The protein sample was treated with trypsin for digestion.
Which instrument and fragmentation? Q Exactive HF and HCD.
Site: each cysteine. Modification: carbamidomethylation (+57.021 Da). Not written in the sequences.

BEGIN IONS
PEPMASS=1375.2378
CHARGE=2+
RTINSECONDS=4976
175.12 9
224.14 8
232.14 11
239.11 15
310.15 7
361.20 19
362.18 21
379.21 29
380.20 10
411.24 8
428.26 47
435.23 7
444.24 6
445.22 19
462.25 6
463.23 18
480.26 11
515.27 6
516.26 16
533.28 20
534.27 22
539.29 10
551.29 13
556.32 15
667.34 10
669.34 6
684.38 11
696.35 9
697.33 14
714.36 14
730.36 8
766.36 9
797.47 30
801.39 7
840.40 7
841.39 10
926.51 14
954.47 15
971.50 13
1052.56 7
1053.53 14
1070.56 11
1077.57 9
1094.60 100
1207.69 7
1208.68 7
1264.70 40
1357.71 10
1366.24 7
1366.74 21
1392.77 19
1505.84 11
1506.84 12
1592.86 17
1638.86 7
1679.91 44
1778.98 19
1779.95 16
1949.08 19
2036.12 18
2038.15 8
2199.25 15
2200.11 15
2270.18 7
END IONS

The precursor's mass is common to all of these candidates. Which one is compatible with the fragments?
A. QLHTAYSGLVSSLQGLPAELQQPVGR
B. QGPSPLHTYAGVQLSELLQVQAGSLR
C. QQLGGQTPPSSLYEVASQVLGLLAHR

Which one? A, QLHTAYSGLVSSLQGLPAELQQPVGR.

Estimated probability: 0.99
Annotation: y10+ at 1094.60, y4+ at 428.26, y16+ at 1679.91, y12+ at 1264.70, y7+ at 797.47, b3+ at 379.21, b5-NH3+ at 534.27, p-NH3++ at 1366.74, b3-NH3+ at 362.18, b5-H2O+ at 533.28, y17+ at 1778.98, y19+ at 1949.08, b3-H2O+ at 361.20, y13+ at 1392.77, b4-NH3+ at 463.23, y20+ at 2036.12, y15+ at 1592.86, b9-NH3+ at 954.47, y5+ at 556.32, int. HT at 239.11, b10-NH3+ at 1053.53, y8+ at 926.51, b6+ at 714.36, b6-NH3+ at 697.33, b9+ at 971.50, b5+ at 551.29, y14+ isotope at 1506.84, y14+ at 1505.84, y6+ at 684.38, b10+ at 1070.56, y2+ at 232.14, b4+ at 480.26, b13+ at 1357.71, y5-NH3+ at 539.29, b8-NH3+ at 841.39, int. PAELQQ at 667.34, y1+ at 175.12, b6-H2O+ at 696.35, y10-NH3+ at 1077.57, b2-H2O+ at 224.14, y4-NH3+ at 411.24, p-H2O++ at 1366.24, b10-H2O+ at 1052.56, y11+ at 1207.69, b8-H2O+ at 840.40, b7+ at 801.39, int. HTA at 310.15, b16-NH3+ at 1638.86, b4-H2O+ at 462.25